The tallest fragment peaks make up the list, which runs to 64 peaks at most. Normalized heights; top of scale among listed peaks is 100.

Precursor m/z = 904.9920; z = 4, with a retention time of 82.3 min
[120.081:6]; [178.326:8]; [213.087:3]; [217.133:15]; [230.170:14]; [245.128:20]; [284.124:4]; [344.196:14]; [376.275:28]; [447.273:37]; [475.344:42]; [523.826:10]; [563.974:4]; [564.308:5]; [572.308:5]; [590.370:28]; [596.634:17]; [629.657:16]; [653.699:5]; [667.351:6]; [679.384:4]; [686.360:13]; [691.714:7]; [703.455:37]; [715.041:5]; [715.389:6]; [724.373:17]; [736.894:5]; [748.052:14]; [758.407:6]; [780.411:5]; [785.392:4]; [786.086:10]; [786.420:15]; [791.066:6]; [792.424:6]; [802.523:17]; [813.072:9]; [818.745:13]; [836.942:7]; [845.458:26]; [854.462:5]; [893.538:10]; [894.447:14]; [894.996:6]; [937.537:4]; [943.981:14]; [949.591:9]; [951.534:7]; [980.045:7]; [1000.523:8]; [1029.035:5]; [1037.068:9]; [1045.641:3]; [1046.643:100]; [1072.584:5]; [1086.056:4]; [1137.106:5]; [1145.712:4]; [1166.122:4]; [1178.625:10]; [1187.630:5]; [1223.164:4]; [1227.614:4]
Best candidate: (tmt)-IERPVS(ph)PLRDAEDVLGNAETVPFVLDVK(tmt)
Match confidence: secure, 99%
Theoretical neutral mass: 3615.9319 Da
Error: +1.9 ppm
Source protein: Beta-gamma crystallin domain containing 3 (Crybg3, A0A338P6N4)
Measured neutral mass: 3615.939 Da
Order taken from the database: I1-R9, A11-E12
Peak assignments: 1046.643 -> y(7) | 475.344 -> y(2) | 703.455 -> y(4) | 447.273 -> b(6)-H3PO4 2+ | 376.275 -> y(1) | 590.370 -> y(3) | 845.458 -> b(13)-H3PO4 2+ | 245.128 -> internal-PF | 724.373 -> b(17) 3+ | 802.523 -> y(5) | 596.634 -> b(13) 3+ | 629.657 -> b(14) 3+ | 217.133 -> internal-PF-CO | 943.981 -> b(14) 2+ | 894.447 -> b(13) 2+ | 748.052 -> b(18) 3+ | 230.170 -> whole tag | 344.196 -> internal-VPF | 686.360 -> b(16) 3+ | 893.538 -> b(6)-H3PO4 | 523.826 -> y(7) 2+ | 949.591 -> y(6) | 1037.068 -> b(17)-H3PO4 2+ | 1000.523 -> b(15) 2+ | 951.534 -> b(15)-H3PO4 2+ | 836.942 -> b(12) 2+ | 980.045 -> b(16)-H3PO4 2+ | 791.066 -> b(19) 3+ | 894.996 -> b(14)-H3PO4 2+ | 120.081 -> immonium F | 667.351 -> b(15) 3+ | 736.894 -> b(10) 2+ | 572.308 -> internal-PFVLD | 1137.106 -> b(19)-H3PO4 2+ | 1072.584 -> b(18)-H3PO4 2+ | 1029.035 -> b(16) 2+ | 1187.630 -> b(20)-H3PO4 2+ | 1145.712 -> y(8) | 1086.056 -> b(17) 2+ | 679.384 -> b(9) 2+ | 1227.614 -> b(20)-H2O 2+

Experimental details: Derived from Mus musculus. Recorded for this sample: strain: C57BL/6J; material: quadriceps muscle; extract: TiO2 phosphopeptide enrichment (acetyl-lysine flow-through); sex: male; mixed groups: young, aged, aged + Corylin, pooled reference. Digestion: trypsin. Run on Orbitrap Fusion Lumos.